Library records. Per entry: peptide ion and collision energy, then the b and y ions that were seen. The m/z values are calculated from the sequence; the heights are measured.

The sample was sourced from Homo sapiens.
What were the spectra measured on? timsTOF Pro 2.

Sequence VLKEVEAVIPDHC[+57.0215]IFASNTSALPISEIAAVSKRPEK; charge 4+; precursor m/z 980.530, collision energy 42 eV
373.208 443 y3
569.366 575 b5
698.408 434 b6
744.436 622 y6
769.445 330 b7
843.505 113 y7
855.001 820 y16^2
868.514 575 b8
875.963 707 b15^2
898.517 613 y17^2
911.482 782 b16^2
914.542 820 y8
949.041 933 y18^2
981.598 735 b9
985.579 754 y9
1012.019 688 b18^2
1049.579 650 y20^2
1158.632 528 y22^2
1193.678 509 b11
1295.189 735 y24^2
1303.188 999 b24^2
1330.737 245 b12
1411.226 594 b26^2
1469.758 443 y27^2
1524.874 537 y14

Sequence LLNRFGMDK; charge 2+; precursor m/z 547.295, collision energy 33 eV
262.140 320 y2
393.180 508 y3
450.202 292 y4
497.319 585 b4
597.270 546 y5
644.388 513 b5
701.409 260 b6
753.371 243 y6
832.450 359 b7
867.414 999 y7
947.477 679 b8
980.498 171 y8

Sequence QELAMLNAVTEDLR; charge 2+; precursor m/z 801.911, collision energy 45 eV
403.230 199 y3
532.273 325 y4
686.354 145 b6
800.397 253 b7
803.426 45 y7
871.434 41 b8
917.469 430 y8
1071.550 999 b10
1161.593 203 y10
1200.593 158 b11
1232.630 335 y11
1345.714 41 y12

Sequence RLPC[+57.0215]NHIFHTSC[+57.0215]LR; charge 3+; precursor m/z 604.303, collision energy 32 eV
389.693 625 b6^2
446.235 639 b7^2
519.769 163 b8^2
527.276 340 b4
535.266 231 y4
636.313 999 y5
641.319 387 b5
762.353 279 b12^2
773.372 496 y6
778.378 489 b6
818.895 734 b13^2
827.901 679 y13^2
920.441 347 y7
1033.525 360 y8
1038.530 503 b8